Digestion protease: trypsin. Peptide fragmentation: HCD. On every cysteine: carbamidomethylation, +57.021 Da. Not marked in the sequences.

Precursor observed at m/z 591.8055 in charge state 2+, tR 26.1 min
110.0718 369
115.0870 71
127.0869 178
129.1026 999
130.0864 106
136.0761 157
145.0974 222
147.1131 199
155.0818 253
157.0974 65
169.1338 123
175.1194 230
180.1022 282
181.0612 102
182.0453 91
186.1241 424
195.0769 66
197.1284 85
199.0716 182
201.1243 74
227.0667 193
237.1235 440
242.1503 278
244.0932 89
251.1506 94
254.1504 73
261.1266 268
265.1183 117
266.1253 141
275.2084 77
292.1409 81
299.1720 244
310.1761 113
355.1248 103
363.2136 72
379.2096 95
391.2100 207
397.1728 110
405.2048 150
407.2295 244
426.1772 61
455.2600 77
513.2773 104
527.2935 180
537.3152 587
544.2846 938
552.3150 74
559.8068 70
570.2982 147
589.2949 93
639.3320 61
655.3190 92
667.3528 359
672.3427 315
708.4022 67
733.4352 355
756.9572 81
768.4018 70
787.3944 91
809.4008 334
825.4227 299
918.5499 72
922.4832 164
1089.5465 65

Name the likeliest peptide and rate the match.
IM(ox)IHQPSGGAR
Estimated probability: 0.99

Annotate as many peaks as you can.
  110.0718 imm(H)
  175.1194 y1
  197.1284 b2-CH4SO
  261.1266 b2
  379.2096 IHQ internal
  405.2048 y8++
  544.2846 y6
  559.8068 precursor-CH4SO++
  639.3320 b5
  655.3190 y7-NH3
  672.3427 y7
  809.4008 y8
  922.4832 y9

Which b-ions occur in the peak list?
b2 and b5.

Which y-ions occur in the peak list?
y1, y6, y7, y8 and y9.

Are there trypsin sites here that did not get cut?
No, none.